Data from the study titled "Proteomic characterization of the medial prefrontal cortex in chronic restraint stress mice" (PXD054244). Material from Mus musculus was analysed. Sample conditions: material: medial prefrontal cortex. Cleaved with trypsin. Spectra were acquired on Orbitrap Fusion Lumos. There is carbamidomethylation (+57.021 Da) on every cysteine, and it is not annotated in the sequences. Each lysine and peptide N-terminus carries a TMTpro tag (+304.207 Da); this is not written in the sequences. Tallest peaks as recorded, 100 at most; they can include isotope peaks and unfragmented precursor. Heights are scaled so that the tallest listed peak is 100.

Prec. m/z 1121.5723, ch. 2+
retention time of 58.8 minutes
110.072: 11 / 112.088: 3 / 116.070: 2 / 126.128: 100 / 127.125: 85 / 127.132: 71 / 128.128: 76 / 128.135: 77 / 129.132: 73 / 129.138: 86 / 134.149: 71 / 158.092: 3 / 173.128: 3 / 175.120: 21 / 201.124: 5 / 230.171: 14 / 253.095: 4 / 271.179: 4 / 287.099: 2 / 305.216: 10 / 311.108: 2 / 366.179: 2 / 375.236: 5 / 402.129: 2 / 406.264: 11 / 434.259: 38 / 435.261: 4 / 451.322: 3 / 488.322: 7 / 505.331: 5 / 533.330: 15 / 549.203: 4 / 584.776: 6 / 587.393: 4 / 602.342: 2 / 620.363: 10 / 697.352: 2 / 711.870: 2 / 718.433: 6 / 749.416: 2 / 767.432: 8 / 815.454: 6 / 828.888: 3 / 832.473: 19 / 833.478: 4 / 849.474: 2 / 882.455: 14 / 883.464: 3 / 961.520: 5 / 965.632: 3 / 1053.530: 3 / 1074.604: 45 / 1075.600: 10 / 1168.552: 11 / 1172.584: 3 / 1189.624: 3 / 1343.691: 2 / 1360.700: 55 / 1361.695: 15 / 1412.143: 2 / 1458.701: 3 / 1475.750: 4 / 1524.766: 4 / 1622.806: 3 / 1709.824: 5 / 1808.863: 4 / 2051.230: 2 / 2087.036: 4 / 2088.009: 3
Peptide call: EVSFDGNDLENMVLSLR (prob. 0.99)
Modifications: only the fixed ones | Molecular formula: C90[13C]7H157N23[15N]2O33S | Precursor error: +1.3 ppm | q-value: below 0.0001 | Protein: HECT domain E3 ubiquitin protein ligase 4 (Hectd4, E9Q2E4) | Location: 1431-1447 | Taxon: Mus musculus
Ions assigned: imm R-NH3 at 112.088; tag reporter at 126.128; tag reporter at 127.125; tag reporter at 127.132; tag reporter at 128.128; tag reporter at 128.135; tag reporter at 129.132; tag reporter at 129.138; tag reporter at 134.149; y1-NH3 at 158.092; int(LS-CO) at 173.128; y1 at 175.120; int(LS) at 201.124; y2-NH3 at 271.179; int(DGN) at 287.099; whole tag at 305.216; y3 at 375.236; int(DGND) at 402.129; a1 at 406.264; b1 at 434.259; b1+i at 435.261; y4 at 488.322; a2 at 505.331; b2 at 533.330; y5 at 587.393; b3-H2O at 602.342; b3 at 620.363; y6 at 718.433; b4-H2O at 749.416; b4 at 767.432; y7-NH3 at 815.454; y7 at 832.473; y7+i at 833.478; b5 at 882.455; b5+i at 883.464; y8 at 961.520; b7 at 1053.530; y9 at 1074.604; y9+i at 1075.600; b8 at 1168.552; y10 at 1189.624; y12-NH3 at 1343.691; y12 at 1360.700; y12+i at 1361.695; y13-NH3 at 1458.701; y14 at 1622.806; y15 at 1709.824